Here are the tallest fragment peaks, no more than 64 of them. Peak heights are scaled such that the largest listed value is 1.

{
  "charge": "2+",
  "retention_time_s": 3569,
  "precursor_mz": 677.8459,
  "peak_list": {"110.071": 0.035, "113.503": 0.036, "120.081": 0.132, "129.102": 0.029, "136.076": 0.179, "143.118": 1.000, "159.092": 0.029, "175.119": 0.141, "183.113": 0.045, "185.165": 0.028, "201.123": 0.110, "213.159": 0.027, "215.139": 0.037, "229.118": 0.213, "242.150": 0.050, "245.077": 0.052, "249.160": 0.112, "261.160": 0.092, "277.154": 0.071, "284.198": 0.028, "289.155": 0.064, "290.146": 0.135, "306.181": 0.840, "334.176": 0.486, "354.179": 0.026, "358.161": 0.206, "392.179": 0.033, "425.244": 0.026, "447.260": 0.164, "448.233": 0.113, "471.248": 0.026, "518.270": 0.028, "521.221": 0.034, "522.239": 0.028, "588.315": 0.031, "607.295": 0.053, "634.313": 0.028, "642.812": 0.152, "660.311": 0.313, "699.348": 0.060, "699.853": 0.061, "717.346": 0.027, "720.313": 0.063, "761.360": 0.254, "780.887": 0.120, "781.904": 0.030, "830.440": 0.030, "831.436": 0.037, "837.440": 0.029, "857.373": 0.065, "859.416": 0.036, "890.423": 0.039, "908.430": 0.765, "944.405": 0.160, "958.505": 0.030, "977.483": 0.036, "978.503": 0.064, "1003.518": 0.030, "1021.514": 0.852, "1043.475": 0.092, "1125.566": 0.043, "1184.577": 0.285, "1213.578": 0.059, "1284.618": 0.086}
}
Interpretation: (+57.02)-IYIFTPDLC(+57.02)R [leaning]
Observed mass: 1353.677 Da
Explained peaks: 120.081 is F immonium, 136.076 is Y immonium, 143.118 is a_1, 175.119 is y_1, 201.123 is DL-28 internal, 229.118 is DL internal, 249.160 is YI-28 internal, 261.160 is IF internal, 277.154 is YI internal, 306.181 is a_2, 334.176 is b_2, 447.260 is b_3, 448.233 is y_3, 660.311 is y_5, 761.360 is y_6, 890.423 is y_7-18, 908.430 is y_7, 1021.514 is y_8, 1184.577 is y_9

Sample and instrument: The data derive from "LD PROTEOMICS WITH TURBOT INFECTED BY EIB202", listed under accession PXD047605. The sample comes from Scophthalmus maximus. Sample conditions: material: liver lipid droplets; time: 48 hours post-injection; treatment: PBS injection (control). The protease used was trypsin. How were the spectra acquired? On Q Exactive HF, using HCD.